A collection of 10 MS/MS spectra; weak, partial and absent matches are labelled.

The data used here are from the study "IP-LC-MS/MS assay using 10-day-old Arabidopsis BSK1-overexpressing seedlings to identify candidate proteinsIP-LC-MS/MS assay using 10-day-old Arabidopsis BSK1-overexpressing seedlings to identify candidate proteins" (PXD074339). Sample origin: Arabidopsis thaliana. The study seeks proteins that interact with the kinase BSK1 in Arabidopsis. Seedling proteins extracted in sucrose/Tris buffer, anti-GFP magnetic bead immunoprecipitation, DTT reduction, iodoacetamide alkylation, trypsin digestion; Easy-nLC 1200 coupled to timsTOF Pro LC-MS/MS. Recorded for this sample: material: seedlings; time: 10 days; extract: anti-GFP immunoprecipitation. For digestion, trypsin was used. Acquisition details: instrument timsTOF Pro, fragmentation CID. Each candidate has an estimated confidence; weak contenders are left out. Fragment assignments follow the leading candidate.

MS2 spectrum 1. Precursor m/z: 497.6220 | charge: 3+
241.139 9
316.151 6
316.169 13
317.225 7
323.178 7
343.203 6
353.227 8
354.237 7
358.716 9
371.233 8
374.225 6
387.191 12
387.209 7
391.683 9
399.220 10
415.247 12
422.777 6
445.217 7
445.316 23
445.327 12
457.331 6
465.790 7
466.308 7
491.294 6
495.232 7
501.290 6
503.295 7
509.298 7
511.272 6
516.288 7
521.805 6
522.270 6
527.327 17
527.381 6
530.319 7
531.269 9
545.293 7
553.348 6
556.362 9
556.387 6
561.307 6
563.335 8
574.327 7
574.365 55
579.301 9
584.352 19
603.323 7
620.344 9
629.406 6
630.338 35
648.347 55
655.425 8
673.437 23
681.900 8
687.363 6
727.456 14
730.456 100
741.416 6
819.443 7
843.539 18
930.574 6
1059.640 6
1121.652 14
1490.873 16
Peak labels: 317.225 = y(3), 445.316 = y(4), 574.365 = y(5), 673.437 = y(6), 730.456 = y(7), 843.539 = y(8), 930.574 = y(9), 465.790 = y(9)++, 530.319 = y(10)++, 561.307 = b(4), 648.347 = b(5), 556.362 = y(5)-H2O, 655.425 = y(6)-H2O, 521.805 = y(10)-NH3++, 316.169 = b(2)-NH3, 415.247 = b(3)-NH3, 630.338 = b(5)-H2O, 1490.873 = precursor, 371.233 = internal EKI, 387.191 = internal ESLG
Candidate: (cam)-KFVESLGVEKIGK
Confidence: low, 55%
Other possibilities: K(cam)FVESLGVEKIGK [very low, 15%]
These differ only in where the modification sits.

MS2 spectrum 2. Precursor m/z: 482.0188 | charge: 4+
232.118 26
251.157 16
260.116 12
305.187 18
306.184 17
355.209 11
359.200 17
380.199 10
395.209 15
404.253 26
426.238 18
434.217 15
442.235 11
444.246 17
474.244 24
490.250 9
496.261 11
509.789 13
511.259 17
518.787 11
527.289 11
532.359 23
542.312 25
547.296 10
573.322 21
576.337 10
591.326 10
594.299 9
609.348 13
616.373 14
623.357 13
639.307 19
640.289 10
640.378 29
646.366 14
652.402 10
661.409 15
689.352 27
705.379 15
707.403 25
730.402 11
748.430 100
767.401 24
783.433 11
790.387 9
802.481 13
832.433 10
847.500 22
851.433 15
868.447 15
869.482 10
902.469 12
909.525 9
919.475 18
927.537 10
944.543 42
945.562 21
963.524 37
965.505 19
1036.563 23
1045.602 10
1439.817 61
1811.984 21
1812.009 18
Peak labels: nothing assigned
Candidate: unidentified

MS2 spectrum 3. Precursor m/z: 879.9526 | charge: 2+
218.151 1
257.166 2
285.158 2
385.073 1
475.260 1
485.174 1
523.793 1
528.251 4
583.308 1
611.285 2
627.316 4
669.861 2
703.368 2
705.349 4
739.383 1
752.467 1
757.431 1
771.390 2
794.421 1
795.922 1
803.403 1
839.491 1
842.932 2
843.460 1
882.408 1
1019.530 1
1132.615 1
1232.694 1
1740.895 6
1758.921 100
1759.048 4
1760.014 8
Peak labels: 218.151 = y(2), 475.260 = y(5), 705.349 = y(7), 1019.530 = y(10), 1132.615 = y(11), 794.421 = y(16)++, 285.158 = b(2), 528.251 = b(5), 627.316 = b(6), 771.390 = b(15)++, 257.166 = a(2), 1758.921 = precursor
Candidate: (cam)-NLAGDVIGTRTEAADAK
Confidence: low, 40%
Other possibilities: none in contention

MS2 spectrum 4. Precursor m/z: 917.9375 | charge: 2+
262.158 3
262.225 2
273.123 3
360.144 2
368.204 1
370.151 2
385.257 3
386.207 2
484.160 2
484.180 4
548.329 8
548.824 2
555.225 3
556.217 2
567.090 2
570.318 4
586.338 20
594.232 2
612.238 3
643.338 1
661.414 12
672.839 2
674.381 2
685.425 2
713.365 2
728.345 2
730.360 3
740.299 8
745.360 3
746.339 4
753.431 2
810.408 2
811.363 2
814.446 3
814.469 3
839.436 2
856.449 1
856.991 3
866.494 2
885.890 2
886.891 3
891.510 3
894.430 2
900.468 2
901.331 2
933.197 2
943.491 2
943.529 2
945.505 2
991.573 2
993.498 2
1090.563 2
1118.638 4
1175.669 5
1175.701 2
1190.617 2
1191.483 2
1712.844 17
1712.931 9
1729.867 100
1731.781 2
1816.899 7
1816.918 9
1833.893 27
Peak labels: 262.158 = y(2), 586.338 = y(5), 814.446 = y(7), 943.491 = y(8), 1090.563 = y(9), 810.408 = y(14)++, 273.123 = b(3), 386.207 = b(4), 368.204 = b(4)-H2O
Candidate: (cam)-GTGITEEFEEVPVQSR
Confidence: low, 40%
Other possibilities: none in contention

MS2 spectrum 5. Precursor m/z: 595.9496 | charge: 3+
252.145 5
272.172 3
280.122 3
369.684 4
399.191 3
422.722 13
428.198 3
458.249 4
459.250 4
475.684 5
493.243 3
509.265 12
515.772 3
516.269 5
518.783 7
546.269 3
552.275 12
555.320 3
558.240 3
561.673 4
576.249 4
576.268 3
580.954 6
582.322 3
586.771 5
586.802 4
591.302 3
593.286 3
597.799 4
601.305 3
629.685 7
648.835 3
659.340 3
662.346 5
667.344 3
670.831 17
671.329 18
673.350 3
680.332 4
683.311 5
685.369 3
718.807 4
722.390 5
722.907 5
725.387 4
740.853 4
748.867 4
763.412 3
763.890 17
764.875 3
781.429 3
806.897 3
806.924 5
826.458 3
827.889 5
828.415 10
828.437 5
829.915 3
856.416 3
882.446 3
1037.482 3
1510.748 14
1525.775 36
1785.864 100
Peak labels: 422.722 = y(7)++, 515.772 = y(8)++, 670.831 = y(10)++, 1525.775 = y(11), 509.265 = y(11)+++, 552.275 = y(12)+++, 593.286 = b(4), 748.867 = b(11)++, 428.198 = b(3)-H2O, 576.249 = b(4)-NH3, 1785.864 = precursor, 671.329 = y(10)++ isotope
Candidate: MEK(cam)FYWAPTREDR
Confidence: low, 45%
Other possibilities: ME(cam)KFYWAPTREDR [very low, 10%]; (cam)-MEKFYWAPTREDR [very low, 10%]; M(cam)EKFYWAPTREDR [very low, 5%]
These differ only in where the modification sits.

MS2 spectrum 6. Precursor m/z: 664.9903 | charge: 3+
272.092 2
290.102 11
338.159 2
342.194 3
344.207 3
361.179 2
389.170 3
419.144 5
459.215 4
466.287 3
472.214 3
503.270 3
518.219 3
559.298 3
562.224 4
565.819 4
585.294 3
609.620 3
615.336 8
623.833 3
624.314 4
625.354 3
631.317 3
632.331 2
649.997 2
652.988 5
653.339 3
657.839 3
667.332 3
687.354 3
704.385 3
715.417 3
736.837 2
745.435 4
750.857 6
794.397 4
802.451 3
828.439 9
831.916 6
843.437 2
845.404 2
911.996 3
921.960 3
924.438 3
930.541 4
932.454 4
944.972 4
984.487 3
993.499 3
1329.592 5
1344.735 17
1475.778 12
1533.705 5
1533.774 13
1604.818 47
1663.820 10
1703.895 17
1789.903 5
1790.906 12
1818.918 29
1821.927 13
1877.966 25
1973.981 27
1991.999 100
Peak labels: 715.417 = y(6), 802.451 = y(7), 930.541 = y(8), 565.819 = y(10)++, 1344.735 = y(12), 1475.778 = y(13), 1604.818 = y(14), 1703.895 = y(15), 1818.918 = y(16), 290.102 = b(3), 389.170 = b(4), 518.219 = b(5), 794.397 = y(14)-NH3++, 843.437 = y(15)-H2O++, 944.972 = y(17)-NH3++, 272.092 = b(3)-H2O, 361.179 = a(4)
Candidate: SSDVEMVDAEKSSAK(cam)QPK
Confidence: low, 60%
Other possibilities: SSDVEMVDAEKSSAKQPK(cam) [very low, 5%]
These differ only in where the modification sits.

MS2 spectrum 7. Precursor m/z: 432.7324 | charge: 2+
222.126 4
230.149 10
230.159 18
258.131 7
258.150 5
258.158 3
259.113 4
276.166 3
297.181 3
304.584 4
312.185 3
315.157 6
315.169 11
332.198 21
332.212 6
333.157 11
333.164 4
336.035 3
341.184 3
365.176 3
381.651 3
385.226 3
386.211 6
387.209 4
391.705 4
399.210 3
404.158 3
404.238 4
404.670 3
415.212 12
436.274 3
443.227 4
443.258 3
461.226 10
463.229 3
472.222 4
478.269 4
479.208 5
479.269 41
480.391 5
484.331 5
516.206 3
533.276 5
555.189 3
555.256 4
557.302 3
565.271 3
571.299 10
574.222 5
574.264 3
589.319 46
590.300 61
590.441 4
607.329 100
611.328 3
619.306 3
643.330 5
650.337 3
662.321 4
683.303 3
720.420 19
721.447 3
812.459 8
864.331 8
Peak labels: 332.198 = y(3), 479.269 = y(4), 607.329 = y(5), 720.420 = y(6), 258.150 = b(2), 386.211 = b(3), 533.276 = b(4), 590.300 = b(5), 315.169 = y(3)-NH3
Candidate: (cam)-SIQFGQK
Confidence: low, 45%
Other possibilities: none in contention

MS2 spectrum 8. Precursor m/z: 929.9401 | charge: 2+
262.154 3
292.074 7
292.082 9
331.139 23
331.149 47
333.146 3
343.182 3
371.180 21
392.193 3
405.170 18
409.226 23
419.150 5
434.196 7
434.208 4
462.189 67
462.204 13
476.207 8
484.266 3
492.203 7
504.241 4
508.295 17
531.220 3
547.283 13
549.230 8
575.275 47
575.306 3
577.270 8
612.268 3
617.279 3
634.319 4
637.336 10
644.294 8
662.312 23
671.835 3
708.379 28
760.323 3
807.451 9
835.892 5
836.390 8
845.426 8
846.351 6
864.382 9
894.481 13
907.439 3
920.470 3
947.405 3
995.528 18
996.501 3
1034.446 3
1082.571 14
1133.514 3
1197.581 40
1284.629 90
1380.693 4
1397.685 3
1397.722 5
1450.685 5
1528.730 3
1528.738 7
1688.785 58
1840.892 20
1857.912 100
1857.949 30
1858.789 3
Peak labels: 262.154 = y(2), 409.226 = y(3), 508.295 = y(4), 637.336 = y(5), 708.379 = y(6), 807.451 = y(7), 894.481 = y(8), 995.528 = y(9), 1082.571 = y(10), 1197.581 = y(11), 1284.629 = y(12), 1397.685 = y(13), 1528.730 = y(14), 1688.785 = y(15), 331.139 = b(3), 462.189 = b(4), 575.275 = b(5), 662.312 = b(6), 864.382 = b(8), 1450.685 = b(14), 392.193 = y(3)-NH3, 1380.693 = y(13)-NH3, 835.892 = y(15)-H2O++, 836.390 = y(15)-NH3++, 644.294 = b(6)-H2O, 760.323 = b(7)-NH3, 846.351 = b(8)-H2O, 947.405 = b(9)-H2O, 1034.446 = b(10)-H2O, 1133.514 = b(11)-H2O, 434.196 = a(4), 547.283 = a(5), 292.082 = internal C(cam)M, 405.170 = internal C(cam)MI, 492.203 = internal C(cam)MIS, 504.241 = internal VC(cam)MI
Candidate: AVC(cam)MISN(deam)STSVAEVFSR
Confidence: very high, 99%
Other possibilities: none in contention

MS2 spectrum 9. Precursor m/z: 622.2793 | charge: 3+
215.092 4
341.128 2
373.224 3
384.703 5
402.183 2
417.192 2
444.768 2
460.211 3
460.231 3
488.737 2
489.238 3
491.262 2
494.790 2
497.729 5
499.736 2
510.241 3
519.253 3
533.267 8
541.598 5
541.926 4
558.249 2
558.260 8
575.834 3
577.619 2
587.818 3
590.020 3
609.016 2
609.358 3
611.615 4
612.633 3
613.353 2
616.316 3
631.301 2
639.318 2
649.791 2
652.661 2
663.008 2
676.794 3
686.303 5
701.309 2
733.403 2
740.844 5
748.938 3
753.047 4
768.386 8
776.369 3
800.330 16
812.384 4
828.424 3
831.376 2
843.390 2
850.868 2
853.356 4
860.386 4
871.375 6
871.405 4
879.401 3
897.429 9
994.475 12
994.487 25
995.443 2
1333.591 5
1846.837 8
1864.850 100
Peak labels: 768.386 = y(6), 897.429 = y(7), 994.475 = y(8), 497.729 = y(8)++, 533.267 = y(9)++, 676.794 = y(12)++, 740.844 = y(13)++, 776.369 = y(14)++, 800.330 = b(8), 871.375 = b(9), 879.401 = y(7)-H2O, 488.737 = y(8)-H2O++, 853.356 = b(9)-H2O, 850.868 = b(16)-H2O++
Candidate: C(pyrocam)VAAKGDDAPEC(cam)DKFAK
Confidence: low, 40%
Other possibilities: none in contention

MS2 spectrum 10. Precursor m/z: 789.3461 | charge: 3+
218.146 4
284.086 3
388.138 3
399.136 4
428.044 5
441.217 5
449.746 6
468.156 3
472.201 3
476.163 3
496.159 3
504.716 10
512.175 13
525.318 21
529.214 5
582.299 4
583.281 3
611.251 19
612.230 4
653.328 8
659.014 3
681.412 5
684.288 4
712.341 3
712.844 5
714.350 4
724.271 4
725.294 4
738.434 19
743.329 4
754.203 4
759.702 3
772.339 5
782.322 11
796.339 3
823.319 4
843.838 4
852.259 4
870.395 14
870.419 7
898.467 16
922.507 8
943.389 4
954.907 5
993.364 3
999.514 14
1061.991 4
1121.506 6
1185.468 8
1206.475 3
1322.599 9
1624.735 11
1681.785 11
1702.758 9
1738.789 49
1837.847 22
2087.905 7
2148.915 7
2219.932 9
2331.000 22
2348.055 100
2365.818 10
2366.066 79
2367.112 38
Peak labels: 525.318 = y(5), 681.412 = y(7), 738.434 = y(8), 898.467 = y(9), 999.514 = y(10), 1322.599 = y(12), 712.341 = y(13)++, 1624.735 = y(16), 1681.785 = y(17), 1738.789 = y(18), 1837.847 = y(19), 1061.991 = y(23)++, 529.214 = b(6), 943.389 = b(12), 2148.915 = b(23), 2219.932 = b(24), 441.217 = y(9)-NH3++, 284.086 = b(3)-NH3, 512.175 = b(6)-NH3, 611.251 = b(7)-NH3, 725.294 = b(9)-NH3, 782.322 = b(10)-NH3, 712.844 = y(13)++ isotope
Candidate: QN(deam)GGGNVGGGGSTC(cam)YTC(cam)GGVGHIAK
Confidence: very high, 98%
Other possibilities: none in contention